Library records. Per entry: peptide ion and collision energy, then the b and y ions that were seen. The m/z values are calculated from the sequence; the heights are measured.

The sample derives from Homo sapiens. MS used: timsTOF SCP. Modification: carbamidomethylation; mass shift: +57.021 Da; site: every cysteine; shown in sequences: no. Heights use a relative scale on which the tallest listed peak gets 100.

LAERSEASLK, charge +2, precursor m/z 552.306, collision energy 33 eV
(260.197 42) = y2
(347.229 27) = y3
(418.266 41) = y4
(470.272 62) = b4
(557.304 71) = b5
(634.341 55) = y6
(686.347 41) = b6
(757.384 35) = b7
(790.442 39) = y7
(844.416 100) = b8
(919.484 28) = y8
(957.500 12) = b9
(990.521 27) = y9

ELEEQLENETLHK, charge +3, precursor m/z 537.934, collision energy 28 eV
(284.172 65) = y2
(314.177 87) = y5(2+)
(371.198 76) = y6(2+)
(372.177 35) = b3
(397.256 48) = y3
(435.719 69) = y7(2+)
(492.261 100) = y8(2+)
(498.303 77) = y4
(501.219 65) = b4
(556.291 58) = y9(2+)
(620.812 47) = y10(2+)
(627.346 32) = y5
(629.278 32) = b5
(685.333 29) = y11(2+)
(741.389 23) = y6
(741.875 76) = y12(2+)
(742.362 14) = b6
(870.432 43) = y7
(871.404 66) = b7
(983.516 67) = y8
(1111.574 32) = y9
(1114.490 25) = b9

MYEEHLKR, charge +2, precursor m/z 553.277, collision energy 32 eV
(295.111 35) = b2
(303.214 39) = y2
(416.298 77) = y3
(424.154 4) = b3
(553.357 39) = y4
(682.399 80) = y5
(690.255 30) = b5
(803.339 25) = b6
(811.442 100) = y6
(931.434 18) = b7
(974.505 83) = y7

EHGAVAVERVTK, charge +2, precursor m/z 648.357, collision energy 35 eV
(267.109 85) = b2
(395.167 59) = b4
(503.330 37) = y4
(731.441 50) = y6
(802.478 84) = y7
(901.547 50) = y8
(1029.605 100) = y10

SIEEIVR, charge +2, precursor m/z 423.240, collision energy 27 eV
(274.187 25) = y2
(330.166 20) = b3
(387.271 30) = y3
(459.209 22) = b4
(516.314 48) = y4
(645.357 100) = y5
(758.441 17) = y6

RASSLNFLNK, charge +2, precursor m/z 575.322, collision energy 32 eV
(261.156 100) = y2
(374.240 62) = y3
(402.210 75) = b4
(515.294 61) = b5
(521.308 95) = y4
(629.337 79) = b6
(635.351 84) = y5
(748.435 71) = y6
(776.405 45) = b7
(835.467 71) = y7
(889.489 44) = b8

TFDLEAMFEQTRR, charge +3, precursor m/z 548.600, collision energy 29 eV
(249.123 38) = b2
(280.667 38) = y4(2+)
(364.150 37) = b3
(418.722 31) = y6(2+)
(432.268 39) = y3
(484.243 33) = y7(2+)
(519.761 42) = y8(2+)
(560.326 18) = y4
(584.282 100) = y9(2+)
(640.824 45) = y10(2+)
(689.369 31) = y5
(698.338 73) = y11(2+)
(771.872 36) = y12(2+)
(808.355 36) = b7
(836.437 31) = y6
(967.478 26) = y7

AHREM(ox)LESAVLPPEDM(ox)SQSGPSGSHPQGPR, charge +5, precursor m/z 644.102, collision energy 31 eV
(329.193 28) = y3
(485.724 65) = b8(2+)
(510.254 54) = y10(2+)
(521.243 68) = b9(2+)
(538.765 83) = y11(2+)
(554.305 51) = y5
(570.777 53) = b10(2+)
(582.281 58) = y12(2+)
(627.319 56) = b11(2+)
(646.311 92) = y13(2+)
(675.845 45) = b12(2+)
(689.827 31) = y14(2+)
(691.363 63) = y6
(820.858 36) = y16(2+)
(919.924 39) = b16(2+)
(922.449 37) = y9
(1019.502 100) = y10
(1041.478 20) = b9
(1076.523 41) = y11
(1140.547 33) = b10
(1163.555 55) = y12
(1253.631 32) = b11

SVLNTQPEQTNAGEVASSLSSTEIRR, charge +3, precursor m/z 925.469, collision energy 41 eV
(300.192 54) = b3
(414.235 32) = b4
(481.275 51) = y8(2+)
(515.282 64) = b5
(643.341 60) = b6
(740.394 42) = b7
(746.392 62) = y14(2+)
(838.932 52) = y16(2+)
(869.436 45) = b8
(889.456 75) = y17(2+)
(1048.575 35) = y9
(1066.533 100) = y20(2+)
(1130.562 50) = y21(2+)
(1238.107 73) = y23(2+)

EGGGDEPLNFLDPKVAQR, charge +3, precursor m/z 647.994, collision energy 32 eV
(349.719 64) = y6(2+)
(374.215 63) = y3
(416.141 57) = b5
(463.775 29) = y8(2+)
(473.283 47) = y4
(545.184 51) = b6
(594.330 43) = y10(2+)
(601.378 46) = y5
(650.872 85) = y11(2+)
(698.431 54) = y6
(699.399 100) = y12(2+)
(763.920 69) = y13(2+)
(813.458 9) = y7
(821.433 52) = y14(2+)
(926.542 22) = y8
(1187.653 14) = y10

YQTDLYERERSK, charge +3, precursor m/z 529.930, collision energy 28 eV
(402.720 6) = y6(2+)
(540.793 68) = y8(2+)
(598.307 73) = y9(2+)
(648.831 100) = y10(2+)
(712.860 60) = y11(2+)

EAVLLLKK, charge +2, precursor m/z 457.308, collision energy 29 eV
(201.087 13) = b2
(275.208 48) = y2
(300.155 22) = b3
(388.292 35) = y3
(413.239 9) = b4
(501.376 78) = y4
(526.324 11) = b5
(614.460 100) = y5
(639.408 11) = b6
(713.528 56) = y6
(767.503 28) = b7
(784.565 37) = y7

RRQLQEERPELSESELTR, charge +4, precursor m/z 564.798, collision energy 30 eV
(313.210 52) = b2
(389.251 52) = y3
(406.230 94) = b6(2+)
(470.752 77) = b7(2+)
(518.293 40) = y4
(548.802 60) = b8(2+)
(554.352 53) = b4
(605.325 65) = y5
(661.850 100) = b10(2+)
(718.392 58) = b11(2+)
(734.368 44) = y6
(787.886 34) = y13(2+)
(821.400 49) = y7
(826.429 71) = b13(2+)
(851.916 46) = y14(2+)
(869.945 43) = b14(2+)
(934.466 59) = b15(2+)
(934.484 47) = y8